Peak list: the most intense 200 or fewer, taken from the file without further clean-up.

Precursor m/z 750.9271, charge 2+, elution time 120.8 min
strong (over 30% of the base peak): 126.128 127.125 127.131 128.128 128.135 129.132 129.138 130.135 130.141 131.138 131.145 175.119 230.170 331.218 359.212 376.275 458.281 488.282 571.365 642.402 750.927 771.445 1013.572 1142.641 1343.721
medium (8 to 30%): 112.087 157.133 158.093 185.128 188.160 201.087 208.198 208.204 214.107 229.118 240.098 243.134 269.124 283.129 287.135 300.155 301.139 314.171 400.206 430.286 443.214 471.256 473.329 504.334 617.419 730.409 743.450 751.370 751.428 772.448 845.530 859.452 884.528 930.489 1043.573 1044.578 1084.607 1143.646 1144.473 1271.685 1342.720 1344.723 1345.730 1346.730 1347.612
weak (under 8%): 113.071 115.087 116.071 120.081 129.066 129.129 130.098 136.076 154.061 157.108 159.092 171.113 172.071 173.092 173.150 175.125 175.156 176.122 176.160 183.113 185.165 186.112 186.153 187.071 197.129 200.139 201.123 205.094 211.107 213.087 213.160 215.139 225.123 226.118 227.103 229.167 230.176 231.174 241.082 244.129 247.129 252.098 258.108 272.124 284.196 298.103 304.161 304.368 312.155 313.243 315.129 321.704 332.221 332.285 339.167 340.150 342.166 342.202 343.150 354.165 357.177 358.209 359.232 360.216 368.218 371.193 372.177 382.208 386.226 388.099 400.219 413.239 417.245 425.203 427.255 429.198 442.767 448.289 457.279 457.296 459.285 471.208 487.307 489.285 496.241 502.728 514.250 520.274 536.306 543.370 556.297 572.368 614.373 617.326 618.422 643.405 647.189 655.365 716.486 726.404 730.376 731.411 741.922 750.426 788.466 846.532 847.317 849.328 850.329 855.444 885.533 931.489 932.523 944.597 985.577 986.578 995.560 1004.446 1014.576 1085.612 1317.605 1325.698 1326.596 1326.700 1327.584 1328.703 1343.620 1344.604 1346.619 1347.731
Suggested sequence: [+229.1629]-EVLAELEALER
Match confidence: firm
Calculated mass: 1499.8398 Da | Precursor error: -0.1 ppm | Bond coverage: 10 of 10
Peak labels: 126.13 -> reporter, 771.45 -> b5, 230.17 -> intact tag, 175.12 -> y1, 359.21 -> b1, 128.14 -> reporter, 129.13 -> reporter, 129.14 -> reporter, 127.13 -> reporter, 131.14 -> reporter, 127.13 -> reporter, 130.14 -> reporter, 128.13 -> reporter, 750.93 -> p++, 130.14 -> reporter, 488.28 -> y4, 571.37 -> b3, 458.28 -> b2, 642.40 -> b4, 131.15 -> reporter, 331.22 -> a1, 1142.64 -> y10, 1013.57 -> b7, 884.53 -> b6, 730.41 -> y6, 1043.57 -> y9, 930.49 -> y8, 314.17 -> LAE internal, 751.43 -> p++ isotope, 243.13 -> EL internal, 185.13 -> LA internal, 430.29 -> a2, 1084.61 -> b8, 201.09 -> AE internal, 158.09 -> y1-NH3, 287.14 -> y2-NH3, 157.13 -> LA-CO internal, 772.45 -> b5 isotope, 859.45 -> y7, 1143.65 -> y10 isotope, 743.45 -> a5, 112.09 -> Imm-R-NH3, 443.21 -> AELE internal, 1044.58 -> y9 isotope, 471.26 -> y4-NH3, 215.14 -> EL-CO internal, 643.41 -> b4 isotope, 417.25 -> y3, 400.22 -> y3-NH3, 543.37 -> a3, 1014.58 -> b7 isotope, 213.16 -> VL internal, 304.16 -> y2, 731.41 -> y6 isotope, 360.22 -> b1 isotope, 427.26 -> LAEL internal, 489.29 -> y4 isotope, 617.33 -> y5, 741.92 -> p-H2O++, 985.58 -> a7, 459.29 -> b2 isotope, 413.24 -> VLAE internal, 185.17 -> VL-CO internal, 995.56 -> b7-H2O, 1085.61 -> b8 isotope, 225.12 -> EL-H2O internal, 885.53 -> b6 isotope, 173.09 -> AE-CO internal, 129.13 -> reporter, 931.49 -> y8 isotope, 231.17 -> intact tag isotope, 176.12 -> y1 isotope, 372.18 -> ELE internal, 284.20 -> VLA internal, 157.11 -> y1-H2O, 354.17 -> ELE-H2O internal, 332.22 -> a1 isotope, 572.37 -> b3 isotope, 986.58 -> a7 isotope

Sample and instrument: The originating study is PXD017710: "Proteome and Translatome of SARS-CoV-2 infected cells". The analysed material came from Homo sapiens. Sample conditions: run type: fraction series; material: cells; fraction: 2. Enzymatic digestion was performed using trypsin. The spectra come from Q Exactive HF, and fragmentation was by HCD.